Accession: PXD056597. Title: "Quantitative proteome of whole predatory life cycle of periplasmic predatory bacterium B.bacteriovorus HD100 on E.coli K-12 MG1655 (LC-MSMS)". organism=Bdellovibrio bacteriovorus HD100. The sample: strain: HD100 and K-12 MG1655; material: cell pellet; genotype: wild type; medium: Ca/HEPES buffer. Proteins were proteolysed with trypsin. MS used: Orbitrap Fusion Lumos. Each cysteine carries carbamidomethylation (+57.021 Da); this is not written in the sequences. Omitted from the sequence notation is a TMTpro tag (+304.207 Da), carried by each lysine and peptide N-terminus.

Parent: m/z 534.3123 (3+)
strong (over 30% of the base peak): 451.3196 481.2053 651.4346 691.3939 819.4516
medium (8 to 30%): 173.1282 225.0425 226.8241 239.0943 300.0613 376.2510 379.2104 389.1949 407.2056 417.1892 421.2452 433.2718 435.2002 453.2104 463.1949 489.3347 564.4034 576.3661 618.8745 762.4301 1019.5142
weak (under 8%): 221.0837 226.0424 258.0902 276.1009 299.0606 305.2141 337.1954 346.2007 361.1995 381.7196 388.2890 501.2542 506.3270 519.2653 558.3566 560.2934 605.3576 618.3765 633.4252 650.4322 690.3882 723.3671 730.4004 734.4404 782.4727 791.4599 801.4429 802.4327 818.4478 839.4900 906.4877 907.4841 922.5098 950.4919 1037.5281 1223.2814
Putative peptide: ALSDAGMSIK (0.99)
Cleavages seen: 9 of 9; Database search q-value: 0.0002; Protein: Protein-P-II uridylyltransferase (glnD, Q6MLQ2); Location: 724-733; Precursor neutral mass: 1599.915 Da
Peak labels: 451.32 y1, 819.45 b6, 691.39 b4, 651.43 y3, 564.40 y2, 376.25 b1, 762.43 b5, 489.33 b2, 1019.51 b8-H2O, 576.37 b3, 305.21 intact tag, 950.49 b7, 276.10 internal GMS, 558.36 b3-H2O, 258.09 internal GMS-H2O, 801.44 b6-H2O, 782.47 y4, 633.43 y3-H2O, 791.46 a6, 1037.53 b8, 839.49 y5, 734.44 a5